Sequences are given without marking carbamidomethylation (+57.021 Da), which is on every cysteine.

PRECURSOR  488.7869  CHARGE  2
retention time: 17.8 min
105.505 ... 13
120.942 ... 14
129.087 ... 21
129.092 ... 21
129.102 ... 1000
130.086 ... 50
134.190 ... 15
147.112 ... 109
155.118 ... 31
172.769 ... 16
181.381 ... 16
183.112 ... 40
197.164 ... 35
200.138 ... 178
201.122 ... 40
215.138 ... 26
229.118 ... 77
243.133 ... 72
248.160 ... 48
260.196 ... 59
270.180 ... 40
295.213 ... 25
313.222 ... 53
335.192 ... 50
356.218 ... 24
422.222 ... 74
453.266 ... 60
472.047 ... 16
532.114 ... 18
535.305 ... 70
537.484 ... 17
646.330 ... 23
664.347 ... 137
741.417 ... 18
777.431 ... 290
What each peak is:
- 147.112: y1 +K
- 248.160: y2 +T
- 335.192: y3 +S
- 422.222: y4 +S
- 535.305: y5 +L
- 664.347: y6 +E
- 777.431: y7 +I
- 453.266: y8²⁺ +K
- 200.138: b2 +AK
- 313.222: b3 +I
- 129.102: y1-H2O
- 130.086: y1-NH3
- 183.112: b2-NH3
- 295.213: b3-H2O
- 201.122: int. LS
- 215.138: int. IE-CO
- 243.133: int. IE
- 356.218: int. IEL
Peptide candidates:
  AKIELSSTK: high
Modifications: none
Theoretical neutral mass: 975.5601 Da
Precursor error: -0.8 ppm
Matched intensity: 84%
Bond coverage: 8 of 8
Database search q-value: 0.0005
Observed mass: 975.559 Da
Stretches of unproven order: none

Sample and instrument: Organism of origin: Saccharomycopsis capsularis. The enzyme used for digestion was trypsin. MS2 spectra: HCD, acquired on Q Exactive.